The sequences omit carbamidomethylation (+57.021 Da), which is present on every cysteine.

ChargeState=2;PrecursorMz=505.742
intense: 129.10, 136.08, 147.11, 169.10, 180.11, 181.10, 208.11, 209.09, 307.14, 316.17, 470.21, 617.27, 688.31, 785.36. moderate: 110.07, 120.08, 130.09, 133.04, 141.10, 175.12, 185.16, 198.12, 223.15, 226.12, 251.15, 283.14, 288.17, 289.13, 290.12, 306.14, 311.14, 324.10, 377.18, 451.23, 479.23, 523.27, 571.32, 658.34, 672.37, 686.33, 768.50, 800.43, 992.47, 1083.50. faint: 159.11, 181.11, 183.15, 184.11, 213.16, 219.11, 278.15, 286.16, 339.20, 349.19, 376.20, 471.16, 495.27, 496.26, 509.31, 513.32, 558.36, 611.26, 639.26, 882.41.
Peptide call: QPPAFYCK
Reliability: 0.99
Formula: C47H67N11O12S; Explained intensity: 71%; Protein: SFRICE_002781 (LOC118262911, A0A2H1WBC0); Position in protein: 55-62; Protein's organism: Spodoptera frugiperda; Residues the ladder does not order: none
Ions assigned: Imm-F 120.08 | y1-H2O 129.10 | y1-NH3 130.09 | Imm-C(cam) 133.04 | Imm-Y 136.08 | int. PA-CO 141.10 | y1 147.11 | int. PA 169.10 | a2 198.12 | b2-H2O 208.11 | b2-NH3 209.09 | int. AF 219.11 | b2 226.12 | int. FY-CO 283.14 | y2-H2O 289.13 | y2-NH3 290.12 | b3-NH3 306.14 | y2 307.14 | int. FY 311.14 | int. PAF 316.17 | int. YC 324.10 | b4-H2O 376.20 | b4-NH3 377.18 | y3 470.21 | int. PAFY 479.23 | b5-H2O 523.27 | y4 617.27 | int. PAFYC 639.26 | b6-H2O 686.33 | y5 688.31 | y6 785.36 | y7 882.41

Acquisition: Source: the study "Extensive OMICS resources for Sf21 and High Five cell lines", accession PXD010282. Species in the dataset: Spodoptera frugiperda and Trichoplusia ni. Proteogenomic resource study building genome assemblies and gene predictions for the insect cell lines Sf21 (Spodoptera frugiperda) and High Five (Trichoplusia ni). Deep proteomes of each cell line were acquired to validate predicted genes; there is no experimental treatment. Sample conditions: strain: Sf21; material: cells; extract: tryptic peptides, high pH reversed-phase prefractionated; method: MaxQuant Andromeda peak list, HCD FTMS. The digestion used trypsin. Fragment m/z values are singly charged equivalents where a charge could be assigned, and as recorded otherwise.